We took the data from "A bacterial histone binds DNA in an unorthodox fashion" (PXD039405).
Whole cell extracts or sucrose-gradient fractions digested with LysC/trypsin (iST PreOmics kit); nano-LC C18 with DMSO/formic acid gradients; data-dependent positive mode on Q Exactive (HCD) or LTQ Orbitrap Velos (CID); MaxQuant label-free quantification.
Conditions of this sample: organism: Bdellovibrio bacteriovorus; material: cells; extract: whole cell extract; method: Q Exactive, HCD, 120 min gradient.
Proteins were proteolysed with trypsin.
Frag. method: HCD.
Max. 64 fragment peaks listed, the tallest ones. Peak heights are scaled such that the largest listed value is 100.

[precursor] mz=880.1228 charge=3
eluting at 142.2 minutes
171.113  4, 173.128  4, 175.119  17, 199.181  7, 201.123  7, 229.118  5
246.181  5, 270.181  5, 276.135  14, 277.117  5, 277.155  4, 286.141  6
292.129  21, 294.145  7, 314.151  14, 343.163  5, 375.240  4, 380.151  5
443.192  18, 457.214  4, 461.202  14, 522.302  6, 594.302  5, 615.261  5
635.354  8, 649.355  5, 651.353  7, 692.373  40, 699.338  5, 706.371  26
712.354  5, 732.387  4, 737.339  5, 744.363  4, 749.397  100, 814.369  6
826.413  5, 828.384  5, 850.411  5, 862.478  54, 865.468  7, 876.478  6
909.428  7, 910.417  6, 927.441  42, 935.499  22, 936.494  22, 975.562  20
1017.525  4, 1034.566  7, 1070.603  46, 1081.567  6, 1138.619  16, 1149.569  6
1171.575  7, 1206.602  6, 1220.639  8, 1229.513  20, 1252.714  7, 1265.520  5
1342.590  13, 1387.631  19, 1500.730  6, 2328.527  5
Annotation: 749.397 y7 | 862.478 y8 | 927.441 b9 | 692.373 y6 | 975.562 y9 | 1387.631 b13 | 175.119 y1 | 1138.619 y10 | 461.202 internal-PFSE | 635.354 y5 | 909.428 b9-18 | 201.123 a2 | 1171.575 b11 | 1500.730 b14 | 910.417 b9-17 | 286.141 b3 | 343.163 internal-GLDG | 699.338 b7 | 828.384 b8 | 229.118 b2 | 375.240 y3 | 171.113 internal-GL | 277.155 internal-LY
Candidate peptides:
  IDGLDGQEVPFSELYLLGGPYSLR, probability 99%
Mods: none; Molecular formula: C121H184N28O38; Precursor error: +5.3 ppm; Share of listed intensity explained: 51%; Backbone bonds with an ion: 15 of 23; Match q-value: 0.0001; Taxon: Bdellovibrio bacteriovorus; Precursor neutral mass: 2637.347 Da; Residues whose order the peaks leave open: I1-D2, L4-Q7, P10-F11, S12-E13, P20-Y21, S22-L23